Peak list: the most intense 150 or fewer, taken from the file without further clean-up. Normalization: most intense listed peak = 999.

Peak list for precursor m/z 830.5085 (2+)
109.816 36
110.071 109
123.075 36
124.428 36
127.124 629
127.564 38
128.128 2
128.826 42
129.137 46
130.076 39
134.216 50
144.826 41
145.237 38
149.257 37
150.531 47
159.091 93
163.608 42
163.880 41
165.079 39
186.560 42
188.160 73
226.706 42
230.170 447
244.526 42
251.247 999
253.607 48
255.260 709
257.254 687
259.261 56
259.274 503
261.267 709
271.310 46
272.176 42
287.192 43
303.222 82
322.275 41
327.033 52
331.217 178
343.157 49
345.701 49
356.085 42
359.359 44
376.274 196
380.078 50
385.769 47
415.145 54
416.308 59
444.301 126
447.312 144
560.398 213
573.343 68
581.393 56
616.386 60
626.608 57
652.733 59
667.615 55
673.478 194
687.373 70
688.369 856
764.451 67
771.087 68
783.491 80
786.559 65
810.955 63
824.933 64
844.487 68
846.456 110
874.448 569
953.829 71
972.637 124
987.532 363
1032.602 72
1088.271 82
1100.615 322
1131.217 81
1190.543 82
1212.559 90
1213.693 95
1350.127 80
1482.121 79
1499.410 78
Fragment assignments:
* 376.274 = y1
* 447.312 = y2
* 560.398 = y3
* 673.478 = y4
* 786.559 = y5
* 972.637 = y6
* 331.217 = b1
* 444.301 = b2
* 573.343 = b3
* 688.369 = b4
* 874.448 = b5
* 987.532 = b6
* 1100.615 = b7
* 1213.693 = b8
* 303.222 = a1
* 416.308 = a2
* 846.456 = a5
* 159.091 = immonium W
* 230.170 = intact tag
* 127.124 = reporter ion
* 128.128 = reporter ion
* 129.137 = reporter ion
Proposed sequence: (tmt)-TIEDWIILAK(tmt)
How sure: very strong
Modified residues: a TMT 6/10/11-plex tag on the N-terminus and a TMT 6/10/11-plex tag on K10; Elemental formula: C73[13C]8H132N14[15N]2O20; Share of listed intensity explained: 43%; Bonds covered: 9 of 9; Stretches of unproven order: none

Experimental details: Species sampled: Mytilus galloprovincialis. Recorded for this sample: run type: fraction series; material: gills; mixed conditions: control, solvent control (acetone) and TDCPP 10 µg/L at 7 and 28 days; extract: high pH reversed-phase peptide fraction; fraction: fraction 7. The digestion used trypsin. For these measurements the instrument was LTQ Orbitrap Elite.